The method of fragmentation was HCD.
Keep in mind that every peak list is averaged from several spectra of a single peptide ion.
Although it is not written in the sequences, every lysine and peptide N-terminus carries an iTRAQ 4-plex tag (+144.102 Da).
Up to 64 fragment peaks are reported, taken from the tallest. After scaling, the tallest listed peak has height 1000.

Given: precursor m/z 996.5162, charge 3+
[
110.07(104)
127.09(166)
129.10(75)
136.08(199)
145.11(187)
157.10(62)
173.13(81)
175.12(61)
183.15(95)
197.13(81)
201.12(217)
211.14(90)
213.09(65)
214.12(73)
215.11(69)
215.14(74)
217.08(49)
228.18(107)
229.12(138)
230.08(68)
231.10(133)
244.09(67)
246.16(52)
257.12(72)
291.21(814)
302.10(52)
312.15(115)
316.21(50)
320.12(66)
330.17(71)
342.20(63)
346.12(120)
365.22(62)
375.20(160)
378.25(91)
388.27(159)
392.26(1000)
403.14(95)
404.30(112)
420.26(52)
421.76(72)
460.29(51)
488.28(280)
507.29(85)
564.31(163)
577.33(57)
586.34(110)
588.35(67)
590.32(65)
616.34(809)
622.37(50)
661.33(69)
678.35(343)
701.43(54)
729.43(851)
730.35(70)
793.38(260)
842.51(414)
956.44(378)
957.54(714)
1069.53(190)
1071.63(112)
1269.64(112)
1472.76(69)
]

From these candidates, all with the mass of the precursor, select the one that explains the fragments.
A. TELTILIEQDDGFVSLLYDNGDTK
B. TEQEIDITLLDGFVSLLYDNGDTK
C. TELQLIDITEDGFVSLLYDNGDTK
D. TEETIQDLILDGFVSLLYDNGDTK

Candidate C, TELQLIDITEDGFVSLLYDNGDTK. Match counts for b and y ions: 13 for A, 13 for B, 17 for C and 13 for D.

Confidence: 99%
Annotation: 136.08 -> Imm-Y, 145.11 -> intact tag, 173.13 -> int. SL-28, 197.13 -> int. IT-18, 201.12 -> int. SL, 213.09 -> int. TE-18, 215.14 -> int. IT, 217.08 -> int. DT, 229.12 -> int. ID, 230.08 -> int. DN, 231.10 -> int. TE, 246.16 -> b1, 291.21 -> y1, 302.10 -> int. EDG, 312.15 -> int. DIT-18, 320.12 -> int. DGF, 330.17 -> int. DIT, 342.20 -> int. LID, 346.12 -> int. TED, 375.20 -> b2, 392.26 -> y2, 403.14 -> int. TEDG, 460.29 -> a3, 488.28 -> b3, 507.29 -> y3, 564.31 -> y4, 588.35 -> a4, 616.34 -> b4, 661.33 -> y5-17, 678.35 -> y5, 701.43 -> a5, 729.43 -> b5, 793.38 -> y6, 842.51 -> b6, 956.44 -> y7, 957.54 -> b7, 1069.53 -> y8, 1269.64 -> y10, 1472.76 -> b12